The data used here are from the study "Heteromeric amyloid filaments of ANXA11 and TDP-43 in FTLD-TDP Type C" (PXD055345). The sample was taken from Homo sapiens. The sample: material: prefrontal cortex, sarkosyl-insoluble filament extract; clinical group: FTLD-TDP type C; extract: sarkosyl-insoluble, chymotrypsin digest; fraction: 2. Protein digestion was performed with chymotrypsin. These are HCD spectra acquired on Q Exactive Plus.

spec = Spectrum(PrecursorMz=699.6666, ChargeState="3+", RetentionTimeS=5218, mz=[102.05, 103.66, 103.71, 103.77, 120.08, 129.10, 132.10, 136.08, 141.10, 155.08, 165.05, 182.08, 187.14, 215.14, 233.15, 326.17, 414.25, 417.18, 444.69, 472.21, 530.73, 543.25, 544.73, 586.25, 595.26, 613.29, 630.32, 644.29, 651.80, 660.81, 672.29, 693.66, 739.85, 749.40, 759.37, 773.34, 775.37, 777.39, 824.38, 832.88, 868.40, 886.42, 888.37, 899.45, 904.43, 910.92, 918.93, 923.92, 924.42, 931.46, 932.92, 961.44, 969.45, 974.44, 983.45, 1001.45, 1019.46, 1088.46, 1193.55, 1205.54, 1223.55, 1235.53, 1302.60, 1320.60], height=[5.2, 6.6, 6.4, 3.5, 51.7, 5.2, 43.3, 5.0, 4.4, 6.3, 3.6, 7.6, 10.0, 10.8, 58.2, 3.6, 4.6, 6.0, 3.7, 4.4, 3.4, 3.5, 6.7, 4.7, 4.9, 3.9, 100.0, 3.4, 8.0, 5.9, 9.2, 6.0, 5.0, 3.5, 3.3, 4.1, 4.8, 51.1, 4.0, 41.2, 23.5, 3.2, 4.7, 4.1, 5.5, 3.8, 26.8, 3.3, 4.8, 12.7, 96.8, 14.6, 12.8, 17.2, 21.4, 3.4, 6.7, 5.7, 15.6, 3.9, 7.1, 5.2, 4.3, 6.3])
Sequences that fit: {"RGTVTDFPGFDERADAETL": "99%"}
Precursor error: -1.5 ppm; Share of listed intensity explained: 79%; Bonds covered: 13 of 18; From protein: Annexin A5 (ANXA5, P08758); Residues: 6-24; Neutral mass: 2095.978 Da; Residues whose order the peaks leave open: R1-V4, T5-D6, E12-R13
Fragment matches: 630.32 [b6], 932.92 [b17++], 233.15 [y2], 120.08 [F immonium], 777.39 [b7], 132.10 [y1], 832.88 [b15++], 868.40 [b16++], 983.45 [b18++], 974.44 [b18-H2O++], 1193.55 [b11], 931.46 [b9], 215.14 [y2-H2O], 651.80 [y12-H2O++], 1223.55 [y11], 1019.46 [y9], 155.08 [int. PG], 1320.60 [y12], 693.66 [precursor-H2O+++], 417.18 [int. DFPG], 660.81 [y12++], 904.43 [y8], 102.05 [E immonium], 739.85 [b13++], 775.37 [b14++], 924.42 [b17-NH3++], 414.25 [b4], 472.21 [int. DERA], 1302.60 [y12-H2O], 824.38 [b15-NH3++], 613.29 [b6-NH3], 1205.54 [y11-H2O], 749.40 [a7], 1001.45 [y9-H2O], 923.92 [b17-H2O++], 759.37 [b7-H2O], 886.42 [y8-H2O]